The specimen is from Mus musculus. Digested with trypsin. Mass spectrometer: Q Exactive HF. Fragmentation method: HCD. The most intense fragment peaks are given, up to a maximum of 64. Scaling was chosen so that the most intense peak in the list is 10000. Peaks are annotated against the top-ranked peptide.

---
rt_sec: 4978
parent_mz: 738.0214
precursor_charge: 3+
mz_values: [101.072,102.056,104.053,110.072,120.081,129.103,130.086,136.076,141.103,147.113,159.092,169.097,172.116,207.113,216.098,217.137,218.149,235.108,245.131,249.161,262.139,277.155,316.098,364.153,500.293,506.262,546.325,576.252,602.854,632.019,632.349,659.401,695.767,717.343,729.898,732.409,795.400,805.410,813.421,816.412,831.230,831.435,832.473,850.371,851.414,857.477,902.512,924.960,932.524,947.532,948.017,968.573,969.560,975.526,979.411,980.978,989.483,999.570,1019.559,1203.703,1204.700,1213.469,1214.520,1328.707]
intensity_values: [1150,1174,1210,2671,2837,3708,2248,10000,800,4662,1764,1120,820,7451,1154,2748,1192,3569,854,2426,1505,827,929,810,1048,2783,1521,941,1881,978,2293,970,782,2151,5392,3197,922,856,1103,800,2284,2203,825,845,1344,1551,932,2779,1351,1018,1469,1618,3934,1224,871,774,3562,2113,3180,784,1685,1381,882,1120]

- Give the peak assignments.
  147.113 y(1) +K | 218.149 y(2) +A | 546.325 y(5) +SQL | 732.409 y(6) +W | 902.512 y(8) +AV | 999.570 y(9) +P | 500.293 y(9)^2 | 851.414 y(15)^2 | 924.960 y(16)^2 +F | 989.483 y(17)^2 +E | 235.108 b(2) +AY | 364.153 b(3) +E | 129.103 y(1)-H2O | 130.086 y(1)-NH3 | 980.978 y(17)-NH3^2 | 850.371 b(7)-NH3 | 207.113 a(2) | 141.103 PA-CO internal | 169.097 PA internal | 216.098 SQ internal | 101.072 Q immonium | 102.056 E immonium | 120.081 F immonium | 136.076 Y immonium | 159.092 W immonium

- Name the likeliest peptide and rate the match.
  AYEFAERCNEPAVWSQLAK 0.99

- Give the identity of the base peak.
  Peak at m/z 136.076, assigned Y immonium: the immonium ion of tyrosine.

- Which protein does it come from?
  Clathrin heavy chain 1 (Cltc, Q68FD5), residues 1095 to 1113 (other genes whose proteins hold it: 1).